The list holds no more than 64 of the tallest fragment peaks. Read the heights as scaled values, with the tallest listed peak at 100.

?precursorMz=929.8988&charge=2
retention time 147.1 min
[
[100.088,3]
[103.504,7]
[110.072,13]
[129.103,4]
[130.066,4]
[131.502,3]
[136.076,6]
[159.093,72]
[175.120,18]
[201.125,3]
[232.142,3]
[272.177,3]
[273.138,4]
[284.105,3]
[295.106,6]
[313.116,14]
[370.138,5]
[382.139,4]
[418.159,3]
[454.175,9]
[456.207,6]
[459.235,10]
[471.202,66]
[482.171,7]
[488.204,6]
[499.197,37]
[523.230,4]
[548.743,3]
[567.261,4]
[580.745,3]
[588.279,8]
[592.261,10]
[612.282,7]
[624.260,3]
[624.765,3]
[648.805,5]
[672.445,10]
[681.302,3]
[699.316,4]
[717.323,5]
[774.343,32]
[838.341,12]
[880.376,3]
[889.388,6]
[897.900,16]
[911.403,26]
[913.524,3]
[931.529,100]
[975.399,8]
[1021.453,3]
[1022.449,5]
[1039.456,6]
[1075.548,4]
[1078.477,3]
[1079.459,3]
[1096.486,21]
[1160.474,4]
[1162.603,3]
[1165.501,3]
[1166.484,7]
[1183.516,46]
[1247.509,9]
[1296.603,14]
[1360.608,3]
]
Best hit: (pyro)-QSNWLSGQHGEEGGSM(ox)R [very strong, 99%]
Formula: C75H111N25O29S; Calculated mass: 1857.7700 Da; Bond coverage: 9 of 16; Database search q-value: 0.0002; Measured neutral mass: 1857.783 Da; Stretches of unproven order: Q1-N3, G7-Q8, G13-M16
Ions assigned: 110.072 immonium H, 159.093 immonium W, 175.120 y1, 295.106 b3-H2O, 313.116 b3, 456.207 y9-CH4SO^2+, 459.235 y5-CH4SO, 471.202 a4, 482.171 b4-NH3, 488.204 y9^2+, 499.197 b4, 523.230 y5, 548.743 y11-CH4SO^2+, 580.745 y11^2+, 588.279 y6-CH4SO, 592.261 y12-CH4SO^2+, 612.282 b5, 624.260 y12^2+, 624.765 y12^2+ iso1, 681.302 b6-H2O, 699.316 b6, 717.323 y7-CH4SO, 774.343 y8-CH4SO, 838.341 y8, 897.900 parent-CH4SO^2+, 911.403 y9-CH4SO, 975.399 y9, 1021.453 b9, 1039.456 y10-CH4SO, 1078.477 b10, 1096.486 y11-CH4SO, 1160.474 y11, 1183.516 y12-CH4SO, 1247.509 y12, 1296.603 y13-CH4SO, 1360.608 y13

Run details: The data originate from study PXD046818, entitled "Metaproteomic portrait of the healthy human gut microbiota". Sample details: organism: human gut metagenome; material: feces; clinical group: healthy. The protease here was trypsin. The mass spectrometer used was orbitrap, with HCD as the fragmentation method.